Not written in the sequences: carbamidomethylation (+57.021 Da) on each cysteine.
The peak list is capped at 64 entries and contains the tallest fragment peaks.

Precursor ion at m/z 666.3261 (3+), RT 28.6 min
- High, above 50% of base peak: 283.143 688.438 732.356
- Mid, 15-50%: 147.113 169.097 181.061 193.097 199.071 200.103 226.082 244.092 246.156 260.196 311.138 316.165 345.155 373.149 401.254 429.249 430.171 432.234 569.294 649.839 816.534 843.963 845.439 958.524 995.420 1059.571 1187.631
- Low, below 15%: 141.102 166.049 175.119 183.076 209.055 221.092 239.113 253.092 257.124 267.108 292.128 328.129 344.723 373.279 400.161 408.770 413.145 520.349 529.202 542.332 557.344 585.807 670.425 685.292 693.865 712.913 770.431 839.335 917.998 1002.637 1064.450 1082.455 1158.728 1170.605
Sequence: ENFGYAQQTLLYHWAR [very strong, 99%]
PTMs: none
Molecular formula: C93H129N25O25
Matched intensity: 39%
Bond coverage: 11 of 15
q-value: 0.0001
Order not fixed by the main ion series: E1-N2, F3-Y5, A6-Q7
Peak assignments:
y1	175.119
y2	246.156
y3	432.234
y4	569.294
y5	732.356
y6	845.439
y7	958.524
y8	1059.571
y9	1187.631
y11^2	693.865
b2	244.092
y9-NH3	1170.605
y9-NH3^2	585.807
y10-NH3^2	649.839
b2-H2O	226.082
b3-H2O	373.149
b4-H2O	430.171
int. GYA	292.128
Likely co-fragmented peptide: YFFDHEGVSVKPAFLLK [z=3] - y1 147.113, y2 260.196, b2 311.138, y3 373.279, y4 520.349, y6 688.438, y7 816.534, b6 839.335, b8 995.420, y9 1002.637, b9 1082.455, y11 1158.728

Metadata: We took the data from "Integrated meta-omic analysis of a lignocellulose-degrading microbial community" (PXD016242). Recorded for this sample: organism: SEM1b microbial consortium (Ruminiclostridium thermocellum, Coprothermobacter proteolyticus, Methanothermobacter thermautotrophicus and others); material: cells from culture; medium: spruce cellulose medium; time: 18 h. Cleavage enzyme: trypsin. Spectra from Q Exactive, fragmentation method HCD.